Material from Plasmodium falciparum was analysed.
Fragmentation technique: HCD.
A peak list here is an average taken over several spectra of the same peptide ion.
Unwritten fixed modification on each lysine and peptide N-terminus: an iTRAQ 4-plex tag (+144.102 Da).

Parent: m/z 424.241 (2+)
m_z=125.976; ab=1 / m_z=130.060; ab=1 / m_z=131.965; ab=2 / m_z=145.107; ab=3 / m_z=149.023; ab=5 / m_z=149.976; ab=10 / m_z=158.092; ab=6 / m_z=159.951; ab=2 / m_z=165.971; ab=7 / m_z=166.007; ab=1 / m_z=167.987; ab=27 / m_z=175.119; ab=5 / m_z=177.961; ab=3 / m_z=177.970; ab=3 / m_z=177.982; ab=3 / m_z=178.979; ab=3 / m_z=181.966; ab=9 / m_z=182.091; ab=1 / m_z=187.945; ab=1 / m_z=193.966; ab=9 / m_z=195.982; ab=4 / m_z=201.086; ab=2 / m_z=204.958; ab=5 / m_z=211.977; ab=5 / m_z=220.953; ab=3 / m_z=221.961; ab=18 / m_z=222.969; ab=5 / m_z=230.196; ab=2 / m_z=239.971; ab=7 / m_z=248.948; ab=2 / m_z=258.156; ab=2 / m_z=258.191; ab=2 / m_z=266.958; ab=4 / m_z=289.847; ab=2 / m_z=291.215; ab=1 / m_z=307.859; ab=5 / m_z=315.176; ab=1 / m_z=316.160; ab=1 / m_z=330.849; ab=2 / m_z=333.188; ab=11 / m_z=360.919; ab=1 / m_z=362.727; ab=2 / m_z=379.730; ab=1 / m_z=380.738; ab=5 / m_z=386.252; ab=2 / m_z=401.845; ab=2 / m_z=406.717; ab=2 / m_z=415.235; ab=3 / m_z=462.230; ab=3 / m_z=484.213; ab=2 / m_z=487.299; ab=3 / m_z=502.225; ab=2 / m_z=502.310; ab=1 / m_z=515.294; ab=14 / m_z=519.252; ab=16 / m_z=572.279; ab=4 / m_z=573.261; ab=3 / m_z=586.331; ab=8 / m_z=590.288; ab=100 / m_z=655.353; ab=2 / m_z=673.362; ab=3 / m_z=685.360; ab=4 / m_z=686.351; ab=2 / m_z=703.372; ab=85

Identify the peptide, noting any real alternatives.
IAGEASR
Match confidence: 0.99

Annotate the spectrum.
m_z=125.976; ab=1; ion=unassigned / m_z=130.060; ab=1; ion=unassigned / m_z=131.965; ab=2; ion=unassigned / m_z=145.107; ab=3; ion=cleaved tag / m_z=149.023; ab=5; ion=unassigned / m_z=149.976; ab=10; ion=unassigned / m_z=158.092; ab=6; ion=y1-NH3 / m_z=159.951; ab=2; ion=unassigned / m_z=165.971; ab=7; ion=unassigned / m_z=166.007; ab=1; ion=unassigned / m_z=167.987; ab=27; ion=unassigned / m_z=175.119; ab=5; ion=y1 / m_z=177.961; ab=3; ion=unassigned / m_z=177.970; ab=3; ion=unassigned / m_z=177.982; ab=3; ion=unassigned / m_z=178.979; ab=3; ion=unassigned / m_z=181.966; ab=9; ion=unassigned / m_z=182.091; ab=1; ion=unassigned / m_z=187.945; ab=1; ion=unassigned / m_z=193.966; ab=9; ion=unassigned / m_z=195.982; ab=4; ion=unassigned / m_z=201.086; ab=2; ion=int(EA) / m_z=204.958; ab=5; ion=unassigned / m_z=211.977; ab=5; ion=unassigned / m_z=220.953; ab=3; ion=unassigned / m_z=221.961; ab=18; ion=unassigned / m_z=222.969; ab=5; ion=unassigned / m_z=230.196; ab=2; ion=a1 / m_z=239.971; ab=7; ion=unassigned / m_z=248.948; ab=2; ion=unassigned / m_z=258.156; ab=2; ion=unassigned / m_z=258.191; ab=2; ion=b1 / m_z=266.958; ab=4; ion=unassigned / m_z=289.847; ab=2; ion=unassigned / m_z=291.215; ab=1; ion=unassigned / m_z=307.859; ab=5; ion=unassigned / m_z=315.176; ab=1; ion=y3-H2O / m_z=316.160; ab=1; ion=y3-NH3 / m_z=330.849; ab=2; ion=unassigned / m_z=333.188; ab=11; ion=y3 / m_z=360.919; ab=1; ion=unassigned / m_z=362.727; ab=2; ion=unassigned / m_z=379.730; ab=1; ion=unassigned / m_z=380.738; ab=5; ion=unassigned / m_z=386.252; ab=2; ion=b3 / m_z=401.845; ab=2; ion=unassigned / m_z=406.717; ab=2; ion=unassigned / m_z=415.235; ab=3; ion=p-H2O^2 / m_z=462.230; ab=3; ion=y4 / m_z=484.213; ab=2; ion=unassigned / m_z=487.299; ab=3; ion=a4 / m_z=502.225; ab=2; ion=y5-NH3 / m_z=502.310; ab=1; ion=unassigned / m_z=515.294; ab=14; ion=b4 / m_z=519.252; ab=16; ion=y5 / m_z=572.279; ab=4; ion=y6-H2O / m_z=573.261; ab=3; ion=y6-NH3 / m_z=586.331; ab=8; ion=b5 / m_z=590.288; ab=100; ion=y6 / m_z=655.353; ab=2; ion=b6-H2O / m_z=673.362; ab=3; ion=b6 / m_z=685.360; ab=4; ion=unassigned / m_z=686.351; ab=2; ion=unassigned / m_z=703.372; ab=85; ion=unassigned